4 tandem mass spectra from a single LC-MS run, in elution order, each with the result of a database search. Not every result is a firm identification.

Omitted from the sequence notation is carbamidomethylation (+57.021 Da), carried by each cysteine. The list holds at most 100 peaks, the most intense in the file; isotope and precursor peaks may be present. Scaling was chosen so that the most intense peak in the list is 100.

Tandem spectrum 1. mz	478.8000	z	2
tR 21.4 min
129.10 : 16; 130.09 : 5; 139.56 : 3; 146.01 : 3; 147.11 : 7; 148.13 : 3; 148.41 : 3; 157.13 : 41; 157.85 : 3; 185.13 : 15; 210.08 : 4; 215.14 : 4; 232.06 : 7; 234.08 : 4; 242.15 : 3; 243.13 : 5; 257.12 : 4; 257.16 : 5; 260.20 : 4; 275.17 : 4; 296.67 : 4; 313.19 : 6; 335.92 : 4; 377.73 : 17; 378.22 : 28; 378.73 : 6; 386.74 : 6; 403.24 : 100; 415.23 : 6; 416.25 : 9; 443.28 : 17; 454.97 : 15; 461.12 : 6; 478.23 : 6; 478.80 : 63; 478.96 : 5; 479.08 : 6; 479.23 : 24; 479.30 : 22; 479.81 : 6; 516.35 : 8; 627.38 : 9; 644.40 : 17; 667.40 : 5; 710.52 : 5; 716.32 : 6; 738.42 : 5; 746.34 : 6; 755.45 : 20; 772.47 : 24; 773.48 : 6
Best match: ALQQLKQK [99%]
Formula: C42H77N13O12
Cleavages seen: 6 of 7
Taxon: Homo sapiens
Peaks accounted for: y1-H2O = 129.10, y1-NH3 = 130.09, y1 = 147.11, a2 = 157.13, b2 = 185.13, int LQ = 242.15, int QQ = 257.12, y2-H2O = 257.16, y2 = 275.17, b3 = 313.19, y6-NH3++ = 378.22, y6-NH3++ M+1 = 378.73, y6++ = 386.74, y7++ = 443.28, prec++ = 478.80, y4 = 516.35, y5-NH3 = 627.38, y5 = 644.40, y6-NH3 = 755.45, y6 = 772.47, y6 M+1 = 773.48

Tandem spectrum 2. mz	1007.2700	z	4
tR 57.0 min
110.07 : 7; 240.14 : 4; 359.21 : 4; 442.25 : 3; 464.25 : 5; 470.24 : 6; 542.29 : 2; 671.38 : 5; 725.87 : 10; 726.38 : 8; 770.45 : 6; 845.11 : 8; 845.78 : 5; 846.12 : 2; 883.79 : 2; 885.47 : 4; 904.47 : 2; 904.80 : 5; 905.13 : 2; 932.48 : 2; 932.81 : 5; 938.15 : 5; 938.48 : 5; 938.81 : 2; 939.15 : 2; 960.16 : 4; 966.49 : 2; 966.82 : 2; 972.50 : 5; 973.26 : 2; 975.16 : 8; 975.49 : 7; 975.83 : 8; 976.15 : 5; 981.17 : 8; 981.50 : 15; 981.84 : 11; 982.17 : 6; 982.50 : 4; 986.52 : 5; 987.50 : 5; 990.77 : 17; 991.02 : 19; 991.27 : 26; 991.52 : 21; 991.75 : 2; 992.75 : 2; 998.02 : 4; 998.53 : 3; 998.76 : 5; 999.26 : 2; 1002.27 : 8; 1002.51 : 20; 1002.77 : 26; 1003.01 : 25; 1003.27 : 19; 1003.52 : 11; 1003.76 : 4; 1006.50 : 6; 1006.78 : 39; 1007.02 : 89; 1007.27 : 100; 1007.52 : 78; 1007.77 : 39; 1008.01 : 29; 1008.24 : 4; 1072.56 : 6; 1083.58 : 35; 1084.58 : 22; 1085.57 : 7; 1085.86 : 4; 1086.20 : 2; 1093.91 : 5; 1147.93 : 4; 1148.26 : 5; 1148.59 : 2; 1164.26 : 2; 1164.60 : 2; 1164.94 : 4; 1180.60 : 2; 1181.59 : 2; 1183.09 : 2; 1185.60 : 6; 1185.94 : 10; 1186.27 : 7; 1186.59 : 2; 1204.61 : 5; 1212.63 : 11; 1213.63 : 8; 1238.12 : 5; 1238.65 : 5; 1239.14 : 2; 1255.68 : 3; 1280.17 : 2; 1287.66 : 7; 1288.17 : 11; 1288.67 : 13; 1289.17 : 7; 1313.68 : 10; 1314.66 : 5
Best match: QKMVNYIQMKLDLERETIELVHTEPTDVAQLPSR isolated at M+1 [55%] / QKMVN[+0.9840]YIQMKLDLERETIELVHTEPTDVAQLPSR [15%] / Q[+0.9840]KMVNYIQMKLDLERETIELVHTEPTDVAQLPSR [10%] / QKMVNYIQ[+0.9840]MKLDLERETIELVHTEPTDVAQLPSR [10%]
Taxon: Homo sapiens
Peaks accounted for under the best match: imm. H = 110.07, b2-NH3 = 240.14, y3 = 359.21, b4-NH3 = 470.24, y10++ = 542.29, y6 = 671.38, y13++ = 725.87, y13++ M+1 = 726.38, y7 = 770.45, y22+++ = 845.11, y8 = 885.47, b22+++ = 904.80, b22+++ M+1 = 905.13, y9 = 986.52, b8-H2O = 987.50, prec-H2O++++ = 1002.51, prec-NH3++++ = 1002.77, prec-NH3++++ M+1 = 1003.01, prec-NH3++++ M+2 = 1003.27, prec-NH3++++ M+3 = 1003.52, y10 = 1083.58, y10 M+1 = 1084.58, y10 M+2 = 1085.57, y11 = 1212.63, y11 M+1 = 1213.63, b20++ = 1238.65, b20++ M+1 = 1239.14, y12 = 1313.68

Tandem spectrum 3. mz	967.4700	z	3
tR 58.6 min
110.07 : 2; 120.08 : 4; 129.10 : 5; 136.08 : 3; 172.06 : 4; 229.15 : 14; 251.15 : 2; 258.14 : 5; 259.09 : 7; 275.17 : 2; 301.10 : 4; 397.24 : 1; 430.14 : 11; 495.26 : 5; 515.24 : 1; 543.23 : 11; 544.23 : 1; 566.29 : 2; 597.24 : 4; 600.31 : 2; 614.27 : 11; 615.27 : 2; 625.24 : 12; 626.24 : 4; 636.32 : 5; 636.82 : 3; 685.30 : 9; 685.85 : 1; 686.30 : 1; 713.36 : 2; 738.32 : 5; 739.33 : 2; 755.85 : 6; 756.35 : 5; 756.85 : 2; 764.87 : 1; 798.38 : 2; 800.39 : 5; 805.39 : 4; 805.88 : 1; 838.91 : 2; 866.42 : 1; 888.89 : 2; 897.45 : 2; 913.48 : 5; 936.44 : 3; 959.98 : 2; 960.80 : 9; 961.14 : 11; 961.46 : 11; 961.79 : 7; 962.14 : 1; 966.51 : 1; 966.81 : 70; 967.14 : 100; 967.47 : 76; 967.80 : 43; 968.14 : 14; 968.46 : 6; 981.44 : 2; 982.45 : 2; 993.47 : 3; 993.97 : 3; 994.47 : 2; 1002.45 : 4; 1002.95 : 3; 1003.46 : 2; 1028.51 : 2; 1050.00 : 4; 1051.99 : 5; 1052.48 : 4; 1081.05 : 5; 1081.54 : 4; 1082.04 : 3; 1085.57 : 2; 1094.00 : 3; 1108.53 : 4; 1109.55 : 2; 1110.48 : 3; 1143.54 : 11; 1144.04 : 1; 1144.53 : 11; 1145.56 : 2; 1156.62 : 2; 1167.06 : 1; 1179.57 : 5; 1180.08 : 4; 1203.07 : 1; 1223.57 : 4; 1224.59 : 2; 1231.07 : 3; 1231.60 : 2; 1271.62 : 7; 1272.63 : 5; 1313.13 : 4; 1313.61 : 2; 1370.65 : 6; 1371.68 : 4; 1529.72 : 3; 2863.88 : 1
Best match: [+42.0106]-EFGGGHIKDELFGTVKDDLSFAGYQK [99%]
Formula: C132H194N32O42
Cleavages seen: 12 of 25
Taxon: Homo sapiens
Peaks accounted for: imm. H = 110.07, imm. F = 120.08, y1-H2O = 129.10, imm. Y = 136.08, b1 = 172.06, y2-NH3 = 258.14, y2 = 275.17, y4 = 495.26, y5 = 566.29, y11++ = 636.32, y11++ M+1 = 636.82, y12++ = 685.85, y6 = 713.36, y7 = 800.39, y8 = 913.48, prec+++ = 967.47, prec+++ M+1 = 967.80, y9 = 1028.51, y19++ = 1081.05, y19++ M+1 = 1081.54, y19++ M+2 = 1082.04, y10 = 1143.54, y10 M+1 = 1144.53, b23-NH3++ = 1223.57, y11 = 1271.62, y11 M+1 = 1272.63

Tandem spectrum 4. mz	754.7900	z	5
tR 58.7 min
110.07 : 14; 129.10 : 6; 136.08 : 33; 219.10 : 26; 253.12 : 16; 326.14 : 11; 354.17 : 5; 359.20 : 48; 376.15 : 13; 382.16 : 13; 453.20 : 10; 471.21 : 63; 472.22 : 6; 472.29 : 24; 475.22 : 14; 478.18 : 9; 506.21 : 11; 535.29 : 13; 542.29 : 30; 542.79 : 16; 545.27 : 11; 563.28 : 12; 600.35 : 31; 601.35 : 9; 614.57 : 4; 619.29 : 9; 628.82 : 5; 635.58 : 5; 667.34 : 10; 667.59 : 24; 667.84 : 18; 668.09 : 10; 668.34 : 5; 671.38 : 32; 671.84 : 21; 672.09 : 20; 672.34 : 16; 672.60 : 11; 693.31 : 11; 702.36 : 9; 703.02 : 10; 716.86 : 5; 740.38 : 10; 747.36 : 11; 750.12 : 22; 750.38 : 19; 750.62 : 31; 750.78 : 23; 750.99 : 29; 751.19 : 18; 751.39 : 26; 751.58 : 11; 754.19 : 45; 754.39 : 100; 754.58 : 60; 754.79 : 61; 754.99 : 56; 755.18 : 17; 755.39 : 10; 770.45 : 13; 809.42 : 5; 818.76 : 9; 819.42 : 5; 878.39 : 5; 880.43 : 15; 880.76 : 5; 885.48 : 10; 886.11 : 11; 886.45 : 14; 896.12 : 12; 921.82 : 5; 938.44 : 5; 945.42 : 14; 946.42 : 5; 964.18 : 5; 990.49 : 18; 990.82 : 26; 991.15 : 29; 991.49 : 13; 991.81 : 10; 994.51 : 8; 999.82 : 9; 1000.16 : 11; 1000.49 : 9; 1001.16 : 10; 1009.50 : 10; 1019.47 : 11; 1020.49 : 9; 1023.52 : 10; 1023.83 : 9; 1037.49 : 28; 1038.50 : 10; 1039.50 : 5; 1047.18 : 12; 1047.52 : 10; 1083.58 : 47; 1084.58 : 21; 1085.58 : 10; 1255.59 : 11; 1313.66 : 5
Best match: MVN[+0.9840]YIQMKLDLERETIELVHTEPTDVAQLPSR [40%] / MVNYIQMKLDLERETIELVHTEPTDVAQLPSR isolated at M+1 [35%] / MVNYIQ[+0.9840]MKLDLERETIELVHTEPTDVAQLPSR [15%]
Taxon: Homo sapiens
Peaks accounted for under the best match: imm. H = 110.07, imm. Y = 136.08, y3 = 359.20, y4 = 472.29, y10++ = 542.29, y5 = 600.35, b10++ = 619.29, b11-NH3++ = 667.34, y6 = 671.38, y13-H2O++ = 716.86, b12++ = 740.38, prec-H2O^5 = 751.19, prec-NH3^5 = 751.39, prec-NH3^5 M+1 = 751.58, prec^5 = 754.79, prec^5 M+1 = 754.99, y7 = 770.45, b13-H2O++ = 809.42, y8 = 885.48, y18-H2O++ = 994.51, b8 = 1009.50, y10 = 1083.58, y10 M+1 = 1084.58, y10 M+2 = 1085.58, y12 = 1313.66

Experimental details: The biological material was derived from Homo sapiens. Enzyme used for proteolysis: trypsin. Ion dissociation was performed by HCD.